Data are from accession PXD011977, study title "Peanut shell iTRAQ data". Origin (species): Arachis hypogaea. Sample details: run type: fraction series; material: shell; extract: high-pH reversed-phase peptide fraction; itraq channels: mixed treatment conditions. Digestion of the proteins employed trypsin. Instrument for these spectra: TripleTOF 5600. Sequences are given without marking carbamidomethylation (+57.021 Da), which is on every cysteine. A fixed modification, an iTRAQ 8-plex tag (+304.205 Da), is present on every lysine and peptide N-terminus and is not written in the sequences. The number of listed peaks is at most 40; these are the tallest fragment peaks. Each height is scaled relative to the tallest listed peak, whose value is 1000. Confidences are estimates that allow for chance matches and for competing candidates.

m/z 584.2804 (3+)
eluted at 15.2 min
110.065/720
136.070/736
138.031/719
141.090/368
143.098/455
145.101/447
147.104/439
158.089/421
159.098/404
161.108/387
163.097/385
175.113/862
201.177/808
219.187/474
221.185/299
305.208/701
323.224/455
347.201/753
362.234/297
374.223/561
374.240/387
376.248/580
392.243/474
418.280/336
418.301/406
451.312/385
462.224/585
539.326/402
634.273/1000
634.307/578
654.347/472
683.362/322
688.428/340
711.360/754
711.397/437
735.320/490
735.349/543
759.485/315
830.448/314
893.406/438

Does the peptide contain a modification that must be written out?
Yes. Modification list: deamidation on N3.

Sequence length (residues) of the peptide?
14 amino acid residues.

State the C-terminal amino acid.
The residue is arginine (R).

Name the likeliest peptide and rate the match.
SFN[Deamidated]GFGTTGDDATR (very high)

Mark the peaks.
634.273 -> y6, 711.360 -> b4, 347.201 -> y3, 462.224 -> y4, 735.320 -> y7, 392.243 -> b1, 654.347 -> b3, 893.406 -> y9, 158.089 -> y1-NH3, 683.362 -> a4